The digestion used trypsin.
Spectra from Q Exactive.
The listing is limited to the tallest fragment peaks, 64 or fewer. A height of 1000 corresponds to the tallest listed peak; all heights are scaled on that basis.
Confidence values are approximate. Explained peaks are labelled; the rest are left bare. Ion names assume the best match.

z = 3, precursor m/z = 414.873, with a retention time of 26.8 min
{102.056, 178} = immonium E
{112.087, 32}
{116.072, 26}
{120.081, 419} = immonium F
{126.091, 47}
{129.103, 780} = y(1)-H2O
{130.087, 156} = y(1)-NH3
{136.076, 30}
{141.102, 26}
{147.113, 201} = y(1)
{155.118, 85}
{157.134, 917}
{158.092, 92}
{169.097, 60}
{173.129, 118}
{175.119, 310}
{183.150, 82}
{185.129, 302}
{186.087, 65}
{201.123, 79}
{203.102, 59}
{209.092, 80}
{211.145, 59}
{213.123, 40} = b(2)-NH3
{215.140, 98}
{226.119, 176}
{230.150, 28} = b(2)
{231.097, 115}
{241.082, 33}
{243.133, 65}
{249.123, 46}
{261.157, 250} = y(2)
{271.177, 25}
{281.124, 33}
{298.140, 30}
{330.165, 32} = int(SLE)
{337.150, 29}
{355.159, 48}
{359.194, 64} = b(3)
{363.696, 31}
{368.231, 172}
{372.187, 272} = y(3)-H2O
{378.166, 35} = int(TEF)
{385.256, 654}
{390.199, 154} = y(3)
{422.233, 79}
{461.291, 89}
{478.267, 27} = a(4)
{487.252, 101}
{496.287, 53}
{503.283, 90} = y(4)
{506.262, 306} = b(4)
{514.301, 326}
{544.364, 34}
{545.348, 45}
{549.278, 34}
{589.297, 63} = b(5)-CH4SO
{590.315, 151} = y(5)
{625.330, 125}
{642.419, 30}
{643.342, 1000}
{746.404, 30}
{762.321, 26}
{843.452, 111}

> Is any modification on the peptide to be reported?
Yes. What should be reported: oxidation on M5.

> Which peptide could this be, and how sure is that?
- KTEFM[Oxidation]SLENK 99%

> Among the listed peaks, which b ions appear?
b2, b3 and b4.